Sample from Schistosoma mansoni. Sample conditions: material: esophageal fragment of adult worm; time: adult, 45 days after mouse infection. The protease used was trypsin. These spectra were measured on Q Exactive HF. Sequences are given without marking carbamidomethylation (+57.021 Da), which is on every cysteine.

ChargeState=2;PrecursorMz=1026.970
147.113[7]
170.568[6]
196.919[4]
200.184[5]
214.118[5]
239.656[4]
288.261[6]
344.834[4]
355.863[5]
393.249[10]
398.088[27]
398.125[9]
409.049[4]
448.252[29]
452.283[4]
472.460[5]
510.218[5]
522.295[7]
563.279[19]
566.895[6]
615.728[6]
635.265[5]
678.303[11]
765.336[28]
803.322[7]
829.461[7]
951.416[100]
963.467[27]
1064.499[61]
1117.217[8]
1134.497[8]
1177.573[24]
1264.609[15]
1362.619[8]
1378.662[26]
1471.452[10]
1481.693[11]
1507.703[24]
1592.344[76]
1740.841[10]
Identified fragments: 448.25 -> y4; 563.28 -> y5 +D; 678.30 -> y6 +D; 765.34 -> y7 +S; 951.42 -> y8 +W; 1064.50 -> y9 +I; 1177.57 -> y10 +L; 1264.61 -> y11 +S; 1378.66 -> y12 +N; 1507.70 -> y13 +E
Shortlist: {"ISTDEENSLIWSDDSVSR": 0.99}
Modified residues: none | Taxon: Schistosoma mansoni | Precursor neutral mass: 2051.925 Da